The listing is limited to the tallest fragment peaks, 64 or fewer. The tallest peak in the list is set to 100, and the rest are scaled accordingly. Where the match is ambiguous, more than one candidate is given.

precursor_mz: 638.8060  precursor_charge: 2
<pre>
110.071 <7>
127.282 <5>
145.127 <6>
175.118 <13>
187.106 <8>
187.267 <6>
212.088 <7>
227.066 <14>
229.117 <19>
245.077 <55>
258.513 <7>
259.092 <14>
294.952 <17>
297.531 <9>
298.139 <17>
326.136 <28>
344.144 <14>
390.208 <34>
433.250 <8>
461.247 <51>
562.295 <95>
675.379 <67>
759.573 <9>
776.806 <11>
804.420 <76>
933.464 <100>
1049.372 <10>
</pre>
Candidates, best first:
1. EDVEELTASQR | confident
Modified residues: none | Elemental formula: C51H85N15O23 | Theoretical neutral mass: 1275.5943 Da | Explained intensity: 82% | Backbone bonds with an ion: 8 of 10 | Source protein: DNA replication licensing factor MCM2 (MCM2, P49736) | Location: 100-110 | Organism: Homo sapiens | Precursor neutral mass: 1275.597 Da | Residues whose order the peaks leave open: E1-D2, S9-Q10
Matched peaks: 175.118 y1 | 227.066 b2-H2O | 229.117 internal VE | 245.077 b2 | 259.092 internal EE | 326.136 b3-H2O | 344.144 b3 | 390.208 y3 | 461.247 y4 | 562.295 y5 | 675.379 y6 | 804.420 y7 | 933.464 y8

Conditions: Sample source (organism): Homo sapiens. Method used for fragmentation: HCD.